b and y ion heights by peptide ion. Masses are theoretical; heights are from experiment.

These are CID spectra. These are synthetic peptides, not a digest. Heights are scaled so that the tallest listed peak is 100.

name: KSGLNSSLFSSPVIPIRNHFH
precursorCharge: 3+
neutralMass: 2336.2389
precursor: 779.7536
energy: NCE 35
mass_to_charge: [273.156, 294.161, 303.145, 355.678, 386.240, 394.219, 412.220, 440.204, 460.746, 500.283, 511.269, 517.288, 554.247, 587.315, 603.312, 615.349, 652.846, 658.865, 674.347, 702.381, 709.388, 710.348, 787.431, 814.456, 823.432, 832.457, 875.973, 892.507, 919.489, 920.485, 934.499, 949.528, 976.510, 1018.058, 1021.531, 1033.052, 1033.569, 1061.563, 1091.592, 1105.079, 1108.563, 1132.637, 1205.616, 1229.690, 1304.684, 1316.722, 1403.754, 1417.769, 1550.823, 1627.905, 1750.939, 1837.971]
abundance: [1, 1, 3, 1, 1, 1, 1, 2, 13, 2, 2, 6, 2, 2, 3, 10, 5, 4, 2, 7, 2, 4, 3, 1, 3, 3, 4, 4, 9, 70, 5, 8, 8, 33, 4, 2, 9, 12, 100, 36, 13, 3, 1, 6, 9, 1, 2, 7, 1, 1, 1, 1]
label: ["b3+", "b6++", "y2+", "y5++", "b4+", "b8++", "y6++", "y3+", "y7++", "b5+", "b10++", "y8++", "y4+", "b6+", "b12++", "y10++", "b13++", "y11++", "b7+", "y12++", "b14++", "y5+", "b8+", "b16++", "y6+", "y14++", "y15++", "b17++", "y16++", "y7+", "b9+", "b18++", "y17++", "b19++", "b10+", "y18++", "y8+", "y19++", "b20++", "y20++", "b11+", "y9+", "b12+", "y10+", "b13+", "y11+", "y12+", "b14+", "y13+", "b16+", "y15+", "y16+"]

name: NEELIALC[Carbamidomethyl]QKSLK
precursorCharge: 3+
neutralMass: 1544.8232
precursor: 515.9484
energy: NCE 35
mass_to_charge: [147.113, 174.118, 238.166, 244.093, 260.197, 302.195, 347.229, 373.135, 382.210, 438.752, 474.271, 475.324, 486.219, 530.813, 587.355, 599.304, 600.308, 603.382, 643.824, 651.876, 670.341, 700.366, 716.397, 763.413, 783.425, 876.497, 943.455, 947.534, 1060.618, 1071.514, 1286.641]
abundance: [1, 1, 1, 14, 3, 1, 2, 4, 5, 4, 16, 12, 8, 22, 28, 3, 6, 3, 10, 100, 2, 2, 13, 1, 1, 1, 1, 1, 1, 1, 1]
label: ["y1+", "y3++", "y4++", "b2+", "y2+", "y5++", "y3+", "b3+", "y6++", "y7++", "y8++", "y4+", "b4+", "y9++", "y10++", "b5+", "b10++", "y5+", "b11++", "y11++", "b6+", "b12++", "y12++", "y6+", "b7+", "y7+", "b8+", "y8+", "y9+", "b9+", "b11+"]

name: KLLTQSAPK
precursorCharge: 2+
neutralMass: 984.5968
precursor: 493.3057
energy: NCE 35
mass_to_charge: [147.113, 228.663, 242.186, 244.166, 292.692, 315.203, 316.174, 355.270, 371.727, 372.716, 402.235, 420.253, 429.258, 456.318, 530.293, 584.377, 631.341, 671.409, 742.446, 744.425, 839.499, 857.509]
abundance: [6, 1, 6, 39, 1, 7, 3, 10, 3, 8, 10, 5, 7, 7, 10, 9, 40, 5, 69, 100, 7, 91]
label: ["y1+", "b4++", "b2+", "y2+", "b5++", "y3+", "y6++", "b3+", "b7++", "y7++", "y4+", "b8++", "y8++", "b4+", "y5+", "b5+", "y6+", "b6+", "b7+", "y7+", "b8+", "y8+"]

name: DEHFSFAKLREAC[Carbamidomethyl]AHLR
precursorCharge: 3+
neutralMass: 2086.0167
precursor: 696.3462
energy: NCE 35
mass_to_charge: [213.135, 245.077, 265.106, 288.203, 364.187, 382.136, 382.156, 425.262, 428.708, 496.299, 506.759, 529.204, 538.264, 563.301, 616.236, 616.315, 627.348, 656.330, 662.867, 680.836, 716.354, 727.367, 736.401, 763.305, 779.917, 796.370, 831.888, 834.342, 853.451, 856.409, 900.418, 921.981, 956.960, 962.437, 986.502, 1012.510, 1075.521, 1125.595, 1231.622, 1253.690, 1360.664, 1431.702, 1558.827, 1662.769]
abundance: [1, 1, 1, 1, 6, 9, 9, 1, 1, 1, 2, 4, 1, 5, 6, 6, 6, 3, 12, 2, 1, 4, 11, 2, 81, 1, 1, 2, 100, 5, 2, 14, 6, 1, 1, 1, 1, 1, 1, 1, 1, 1, 1, 1]
label: ["y3++", "b2+", "b4++", "y2+", "y6++", "b3+", "b6++", "y3+", "y7++", "y4+", "y8++", "b4+", "b9++", "y9++", "b5+", "b10++", "y10++", "y5+", "y11++", "b11++", "b12++", "y6+", "y12++", "b6+", "y13++", "b13++", "b14++", "b7+", "y14++", "y7+", "b15++", "y15++", "b16++", "b8+", "y16++", "y8+", "b9+", "y9+", "b10+", "y10+", "b11+", "b12+", "y13+", "b14+"]

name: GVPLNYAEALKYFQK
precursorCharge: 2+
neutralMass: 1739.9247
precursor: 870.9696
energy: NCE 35
mass_to_charge: [254.150, 275.171, 367.234, 422.240, 449.263, 481.277, 549.303, 585.303, 630.835, 644.340, 660.353, 687.856, 713.398, 715.377, 744.398, 792.925, 797.917, 826.482, 842.459, 844.420, 897.519, 915.457, 1026.562, 1028.541, 1097.599, 1156.636, 1260.662, 1319.699, 1374.705, 1466.768, 1487.789, 1584.842, 1594.826]
abundance: [1, 1, 1, 2, 1, 1, 1, 6, 1, 1, 1, 6, 5, 1, 1, 100, 1, 3, 1, 2, 4, 1, 4, 2, 7, 1, 5, 2, 3, 2, 1, 1, 1]
label: ["b3+", "y2+", "b4+", "y3+", "y7++", "b5+", "y9++", "y4+", "y10++", "b6+", "b12++", "y11++", "y5+", "b7+", "y12++", "y13++", "b14++", "y6+", "y14++", "b8+", "y7+", "b9+", "y8+", "b10+", "y9+", "b11+", "y10+", "b12+", "y11+", "b13+", "y12+", "y13+", "b14+"]

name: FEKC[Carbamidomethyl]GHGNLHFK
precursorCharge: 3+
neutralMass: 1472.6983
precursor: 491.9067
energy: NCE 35
mass_to_charge: [147.113, 147.594, 203.110, 216.124, 272.666, 277.118, 283.126, 294.181, 311.636, 329.687, 358.198, 380.166, 405.213, 408.677, 426.727, 431.240, 455.238, 465.698, 522.240, 535.253, 544.324, 565.244, 590.769, 599.301, 622.265, 658.367, 663.822, 664.304, 715.389, 759.324, 852.448, 909.469, 930.389, 1043.473, 1069.500]
abundance: [4, 4, 1, 1, 4, 35, 1, 38, 1, 3, 3, 21, 10, 6, 18, 10, 14, 17, 4, 21, 5, 3, 86, 84, 6, 13, 32, 100, 31, 3, 1, 3, 1, 2, 2]
label: ["y1+", "y2++", "b3++", "y3++", "y4++", "b2+", "b4++", "y2+", "b5++", "y5++", "y6++", "b6++", "b3+", "b7++", "y7++", "y3+", "y8++", "b8++", "b9++", "y9++", "y4+", "b4+", "b10++", "y10++", "b5+", "y5+", "y11++", "b11++", "y6+", "b6+", "y7+", "y8+", "b8+", "b9+", "y9+"]

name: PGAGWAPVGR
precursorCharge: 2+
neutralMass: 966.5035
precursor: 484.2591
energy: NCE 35
mass_to_charge: [155.081, 175.119, 226.119, 232.140, 250.153, 283.140, 331.209, 343.193, 428.262, 435.733, 469.219, 499.299, 540.257, 685.378, 736.378, 742.399, 793.399, 813.437, 870.458]
abundance: [8, 4, 18, 4, 1, 13, 2, 1, 80, 2, 54, 100, 38, 33, 3, 37, 1, 22, 22]
label: ["b2+", "y1+", "b3+", "y2+", "y5++", "b4+", "y3+", "y6++", "y4+", "y9++", "b5+", "y5+", "b6+", "y6+", "b8+", "y7+", "b9+", "y8+", "y9+"]

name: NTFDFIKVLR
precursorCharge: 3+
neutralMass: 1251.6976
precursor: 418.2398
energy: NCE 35
mass_to_charge: [175.119, 194.139, 216.098, 258.187, 288.203, 314.729, 363.166, 387.271, 388.263, 433.724, 445.777, 478.193, 483.258, 515.366, 519.311, 539.800, 569.835, 625.262, 628.450, 738.346, 890.546, 965.509]
abundance: [2, 1, 14, 3, 3, 1, 1, 7, 17, 1, 19, 1, 1, 3, 100, 1, 13, 1, 1, 1, 1, 1]
label: ["y1+", "y3++", "b2+", "y4++", "y2+", "y5++", "b3+", "y3+", "y6++", "b7++", "y7++", "b4+", "b8++", "y4+", "y8++", "b9++", "y9++", "b5+", "y5+", "b6+", "y7+", "b8+"]

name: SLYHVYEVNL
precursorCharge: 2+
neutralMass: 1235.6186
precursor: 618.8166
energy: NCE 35
mass_to_charge: [201.123, 246.145, 300.661, 345.213, 364.187, 382.192, 446.714, 474.256, 496.248, 501.246, 518.759, 553.269, 575.301, 600.314, 637.319, 736.388, 763.377, 873.446, 892.420, 991.488, 1036.510, 1105.531, 1149.594]
abundance: [2, 34, 1, 10, 1, 1, 2, 7, 18, 3, 1, 64, 1, 17, 3, 1, 18, 1, 37, 100, 3, 14, 1]
label: ["b2+", "y2+", "b5++", "y3+", "b3+", "b6++", "b7++", "y4+", "b8++", "b4+", "y8++", "b9++", "y9++", "b5+", "y5+", "y6+", "b6+", "y7+", "b7+", "b8+", "y8+", "b9+", "y9+"]

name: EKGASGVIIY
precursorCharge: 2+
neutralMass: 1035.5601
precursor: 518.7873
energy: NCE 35
mass_to_charge: [182.081, 237.121, 258.145, 265.632, 295.165, 315.166, 371.708, 386.203, 408.249, 428.250, 473.235, 507.318, 530.257, 564.339, 629.325, 651.371, 722.408, 742.409, 779.430, 855.493, 907.525]
abundance: [34, 1, 2, 1, 24, 1, 8, 39, 13, 100, 3, 2, 1, 3, 9, 15, 1, 35, 9, 47, 12]
label: ["y1+", "b5++", "b2+", "b6++", "y2+", "b3+", "b8++", "b4+", "y3+", "b9++", "b5+", "y4+", "b6+", "y5+", "b7+", "y6+", "y7+", "b8+", "y8+", "b9+", "y9+"]

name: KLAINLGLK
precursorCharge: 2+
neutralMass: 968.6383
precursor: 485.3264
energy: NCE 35
mass_to_charge: [147.113, 242.186, 260.197, 313.223, 317.218, 327.221, 329.218, 355.732, 412.274, 421.279, 426.307, 430.302, 540.350, 544.345, 653.434, 657.429, 710.456, 728.466, 823.540, 841.551]
abundance: [2, 8, 1, 3, 4, 1, 1, 1, 1, 1, 3, 3, 1, 10, 2, 15, 4, 100, 14, 97]
label: ["y1+", "b2+", "y2+", "b3+", "y3+", "b6++", "y6++", "b7++", "b8++", "y8++", "b4+", "y4+", "b5+", "y5+", "b6+", "y6+", "b7+", "y7+", "b8+", "y8+"]

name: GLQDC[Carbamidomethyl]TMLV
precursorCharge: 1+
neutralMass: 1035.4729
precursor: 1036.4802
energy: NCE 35
mass_to_charge: [362.211, 414.198, 463.258, 574.229, 623.289, 675.277, 738.316, 806.317, 866.375, 919.401]
abundance: [1, 1, 1, 4, 1, 7, 2, 35, 4, 100]
label: ["y3+", "b4+", "y4+", "b5+", "y5+", "b6+", "y6+", "b7+", "y7+", "b8+"]